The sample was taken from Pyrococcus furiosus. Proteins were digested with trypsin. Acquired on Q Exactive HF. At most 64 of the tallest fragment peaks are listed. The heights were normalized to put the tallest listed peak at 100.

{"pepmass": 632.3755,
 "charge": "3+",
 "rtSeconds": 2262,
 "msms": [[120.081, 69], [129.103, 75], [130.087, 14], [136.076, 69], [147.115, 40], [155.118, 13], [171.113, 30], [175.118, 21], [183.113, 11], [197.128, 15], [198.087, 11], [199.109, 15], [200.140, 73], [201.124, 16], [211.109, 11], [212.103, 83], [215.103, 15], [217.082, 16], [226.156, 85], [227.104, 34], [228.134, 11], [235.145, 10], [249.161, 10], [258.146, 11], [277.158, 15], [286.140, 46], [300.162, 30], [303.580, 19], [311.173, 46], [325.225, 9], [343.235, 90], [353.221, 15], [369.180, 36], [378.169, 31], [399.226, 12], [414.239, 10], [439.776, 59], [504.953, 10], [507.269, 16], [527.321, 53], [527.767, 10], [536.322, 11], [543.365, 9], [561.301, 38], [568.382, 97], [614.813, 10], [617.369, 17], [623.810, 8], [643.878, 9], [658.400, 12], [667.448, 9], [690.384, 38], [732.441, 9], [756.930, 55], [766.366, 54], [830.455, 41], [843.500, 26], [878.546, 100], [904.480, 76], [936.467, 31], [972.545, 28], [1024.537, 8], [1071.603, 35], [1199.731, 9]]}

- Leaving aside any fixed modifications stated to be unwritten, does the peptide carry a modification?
  No, none to report.

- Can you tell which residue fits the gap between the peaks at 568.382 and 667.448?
  The observed gap, 99.066, agrees with the residue mass of valine (V), 99.068.

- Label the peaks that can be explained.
  * 129.103 = y1-H2O
* 130.087 = y1-NH3
* 136.076 = imm(Y)
* 147.115 = y1
* 199.109 = b4-NH3++
* 227.104 = b2-NH3
* 286.140 = internal-DGI
* 311.173 = internal-PNV
* 325.225 = y3-H2O
* 343.235 = y3
* 378.169 = internal-YVD
* 399.226 = internal-DGIL
* 414.239 = b4
* 439.776 = y8++
* 527.321 = b5
* 536.322 = internal-PNVPK
* 568.382 = y5
* 667.448 = y6
* 690.384 = b6
* 732.441 = y13-H2O++
* 878.546 = y8
* 904.480 = b8

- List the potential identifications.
  KDGILYVDIPNVPKPVK
How sure: 0.99

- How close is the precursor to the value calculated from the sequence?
  Calc. m/z 632.3715, error +6.3 ppm.

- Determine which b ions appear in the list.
  b4, b5, b6 and b8.

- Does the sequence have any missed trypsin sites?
  Yes; the enzyme missed 1, after K1.

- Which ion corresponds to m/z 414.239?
  Assignment for m/z 414.239: b4, i.e. the first 4 residues (KDGI), charge 1+.